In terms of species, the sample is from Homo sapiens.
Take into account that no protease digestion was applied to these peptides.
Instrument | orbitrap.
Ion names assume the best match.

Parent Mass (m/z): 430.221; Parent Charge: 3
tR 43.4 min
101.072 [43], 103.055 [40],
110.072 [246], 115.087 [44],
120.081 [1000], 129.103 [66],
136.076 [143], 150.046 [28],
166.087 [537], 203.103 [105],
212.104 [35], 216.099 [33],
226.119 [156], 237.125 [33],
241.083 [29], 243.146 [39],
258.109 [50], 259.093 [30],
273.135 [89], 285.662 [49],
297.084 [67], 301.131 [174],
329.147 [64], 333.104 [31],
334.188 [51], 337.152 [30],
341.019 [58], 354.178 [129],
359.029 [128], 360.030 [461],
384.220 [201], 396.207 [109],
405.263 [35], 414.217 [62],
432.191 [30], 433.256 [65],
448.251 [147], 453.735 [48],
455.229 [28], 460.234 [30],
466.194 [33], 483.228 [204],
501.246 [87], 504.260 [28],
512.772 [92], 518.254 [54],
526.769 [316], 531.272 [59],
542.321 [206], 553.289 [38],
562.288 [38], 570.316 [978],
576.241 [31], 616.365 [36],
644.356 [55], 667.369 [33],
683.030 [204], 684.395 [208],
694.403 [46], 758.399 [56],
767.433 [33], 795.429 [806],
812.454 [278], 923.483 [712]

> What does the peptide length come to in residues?
Its length is 10 residues.

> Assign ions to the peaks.
y(1) +F at 166.087, y(2) +A at 237.125, b(3) +RYI at 433.256, b(4) +H at 570.316, b(4)++ at 285.662, b(5) +P at 667.369, b(5)++ at 334.188, b(6) +Q at 795.429, b(7) +Q at 923.483, b(8)++ +E at 526.769, b(9)++ +A at 562.288, b(4)-NH3 at 553.289, b(7)-NH3++ at 453.735, b(8)-NH3++ at 518.254, a(3) at 405.263, a(4) at 542.321, a(6) at 767.433, int. PQ at 226.119, int. QE at 258.109, int. QEA at 329.147, int. PQQ at 354.178, int. YIH at 414.217, imm Q at 101.072, imm H at 110.072, imm F at 120.081, imm Y at 136.076

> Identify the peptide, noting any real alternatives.
RYIHPQQEAF (confidence 99%)

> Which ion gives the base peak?
The signal at m/z 120.081 is annotated imm F: the immonium ion of phenylalanine.